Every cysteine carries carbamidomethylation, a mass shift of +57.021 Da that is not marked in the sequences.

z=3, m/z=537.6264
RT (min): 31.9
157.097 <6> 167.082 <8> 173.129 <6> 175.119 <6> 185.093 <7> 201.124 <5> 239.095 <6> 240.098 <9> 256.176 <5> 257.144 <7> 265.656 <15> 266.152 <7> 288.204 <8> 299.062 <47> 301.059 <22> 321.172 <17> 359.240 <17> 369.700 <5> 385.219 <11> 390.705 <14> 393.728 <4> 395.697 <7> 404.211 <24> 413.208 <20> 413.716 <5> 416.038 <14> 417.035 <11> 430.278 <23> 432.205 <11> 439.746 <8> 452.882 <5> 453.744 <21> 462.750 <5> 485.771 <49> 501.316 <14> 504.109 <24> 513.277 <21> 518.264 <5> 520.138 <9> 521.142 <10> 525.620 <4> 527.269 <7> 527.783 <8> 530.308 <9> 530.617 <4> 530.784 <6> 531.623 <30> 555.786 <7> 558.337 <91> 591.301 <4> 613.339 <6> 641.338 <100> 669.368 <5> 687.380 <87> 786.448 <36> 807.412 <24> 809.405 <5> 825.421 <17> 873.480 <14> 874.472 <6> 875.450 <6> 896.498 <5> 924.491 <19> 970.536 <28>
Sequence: RVEQQPSVEGAAALR
Match probability: 99%
Elemental formula: C67H115N23O23 | Precursor error: +2.3 ppm | Bonds covered: 13 of 14 | From protein: Fanconi anemia core complex-associated protein 20 (FAAP20, Q6NZ36) | Position in protein: 131-145 | Protein's organism: Homo sapiens | Observed mass: 1609.857 Da | Residues the ladder does not order: R1-V2
Labelled peaks: int. PS-CO = 157.097, int. PS-H2O = 167.082, y1 = 175.119, int. PS = 185.093, b2 = 256.176, b4^2+ = 257.144, y2 = 288.204, b5^2+ = 321.172, y3 = 359.240, b6^2+ = 369.700, b3 = 385.219, y8^2+ = 393.728, b7-H2O^2+ = 404.211, y4 = 430.278, b8-H2O^2+ = 453.744, b8^2+ = 462.750, y10^2+ = 485.771, y5 = 501.316, b4 = 513.277, b9-H2O^2+ = 518.264, b9^2+ = 527.269, parent-H2O^3+ = 531.623, b10^2+ = 555.786, y6 = 558.337, b11^2+ = 591.301, a5 = 613.339, b5 = 641.338, y7-H2O = 669.368, y7 = 687.380, y8 = 786.448, b7-H2O = 807.412, b7 = 825.421, y9 = 873.480, a8 = 896.498, b8 = 924.491, y10 = 970.536

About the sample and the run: Species of origin: Homo sapiens. Fragmented using HCD.